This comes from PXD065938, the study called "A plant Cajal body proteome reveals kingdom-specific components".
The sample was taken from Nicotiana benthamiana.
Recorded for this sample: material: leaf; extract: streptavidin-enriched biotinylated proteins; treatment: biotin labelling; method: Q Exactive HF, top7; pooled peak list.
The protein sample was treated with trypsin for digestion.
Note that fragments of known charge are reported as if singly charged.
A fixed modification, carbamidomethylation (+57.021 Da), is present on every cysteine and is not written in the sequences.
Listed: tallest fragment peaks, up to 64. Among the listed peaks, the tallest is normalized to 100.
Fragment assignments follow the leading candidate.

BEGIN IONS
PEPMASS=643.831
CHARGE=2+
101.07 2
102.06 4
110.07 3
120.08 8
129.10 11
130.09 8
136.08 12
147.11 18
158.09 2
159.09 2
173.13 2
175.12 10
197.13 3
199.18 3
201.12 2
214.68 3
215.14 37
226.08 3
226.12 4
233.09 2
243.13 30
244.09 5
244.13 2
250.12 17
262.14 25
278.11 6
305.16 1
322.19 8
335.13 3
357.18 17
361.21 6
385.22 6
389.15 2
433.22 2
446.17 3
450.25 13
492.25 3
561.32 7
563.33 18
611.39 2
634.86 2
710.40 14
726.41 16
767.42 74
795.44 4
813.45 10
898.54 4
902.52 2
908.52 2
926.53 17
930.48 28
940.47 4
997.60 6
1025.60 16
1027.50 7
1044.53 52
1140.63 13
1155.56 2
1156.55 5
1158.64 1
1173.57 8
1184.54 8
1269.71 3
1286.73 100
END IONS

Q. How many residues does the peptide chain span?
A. 10 amino acid residues.

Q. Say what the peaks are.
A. [(767.42, "y6"), (1044.53, "y8"), (215.14, "a2"), (243.13, "b2"), (930.48, "y7"), (563.33, "y4"), (250.12, "internal NY-CO"), (357.18, "b3"), (710.40, "y5"), (450.25, "y3"), (136.08, "imm. Y"), (175.12, "y1"), (322.19, "y2"), (120.08, "imm. F"), (1173.57, "y9"), (1027.50, "y8-NH3"), (278.11, "internal NY"), (1156.55, "y9-NH3"), (244.09, "internal EN"), (102.06, "imm. E"), (226.08, "internal EN-H2O"), (335.13, "internal NYG"), (433.22, "y3-NH3"), (101.07, "imm. Q"), (1155.56, "y9-H2O"), (158.09, "y1-NH3"), (305.16, "y2-NH3")]

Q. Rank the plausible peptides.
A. LENYGFIQFR
Certainty: 99%

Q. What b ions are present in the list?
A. b2 and b3.

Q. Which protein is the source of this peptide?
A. glutamate synthase (ferredoxin) (LOC104241431, A0A1U7Y601, Nicotiana sylvestris), residues 889 to 898 (other genes whose proteins hold it: 3).